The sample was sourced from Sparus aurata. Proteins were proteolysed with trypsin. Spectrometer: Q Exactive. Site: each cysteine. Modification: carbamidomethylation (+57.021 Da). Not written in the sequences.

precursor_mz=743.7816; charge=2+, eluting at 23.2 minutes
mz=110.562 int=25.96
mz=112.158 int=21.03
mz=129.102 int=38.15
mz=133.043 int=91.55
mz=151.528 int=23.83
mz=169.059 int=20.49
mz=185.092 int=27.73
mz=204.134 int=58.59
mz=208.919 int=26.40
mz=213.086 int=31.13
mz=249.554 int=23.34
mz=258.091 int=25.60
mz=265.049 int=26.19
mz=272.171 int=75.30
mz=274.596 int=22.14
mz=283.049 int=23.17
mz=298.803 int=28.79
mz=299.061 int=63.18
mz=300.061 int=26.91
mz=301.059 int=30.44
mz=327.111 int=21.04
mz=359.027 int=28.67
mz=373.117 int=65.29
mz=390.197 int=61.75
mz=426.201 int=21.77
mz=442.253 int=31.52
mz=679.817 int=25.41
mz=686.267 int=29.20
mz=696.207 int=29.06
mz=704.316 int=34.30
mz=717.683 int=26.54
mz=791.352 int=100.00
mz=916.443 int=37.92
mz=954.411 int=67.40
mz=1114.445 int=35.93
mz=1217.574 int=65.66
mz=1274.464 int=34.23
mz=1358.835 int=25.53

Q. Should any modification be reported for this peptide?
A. The answer is no.

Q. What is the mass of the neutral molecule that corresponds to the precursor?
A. The calculation (m/z − 1.00728) × 2 returns 1485.549 Da.

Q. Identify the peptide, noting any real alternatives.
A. DPCCYSANEGEGK - 99%

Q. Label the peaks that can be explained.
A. 129.102 y1-H2O | 133.043 C(cam) immonium | 185.092 a2 | 204.134 y2 | 213.086 b2 | 373.117 b3 | 390.197 y4 | 686.267 y12^2+ | 696.207 b5 | 704.316 y7 | 791.352 y8 | 954.411 y9 | 1114.445 y10 | 1274.464 y11

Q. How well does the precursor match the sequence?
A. The m/z should be 743.7823 in theory, so the error is -0.9 ppm.

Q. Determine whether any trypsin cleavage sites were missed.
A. The peptide contains none.

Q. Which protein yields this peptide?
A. Disintegrin and metalloproteinase domain-containing protein 10 (adam10a, A0A671Y6J8), residues 499 to 511.

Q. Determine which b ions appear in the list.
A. b2, b3 and b5.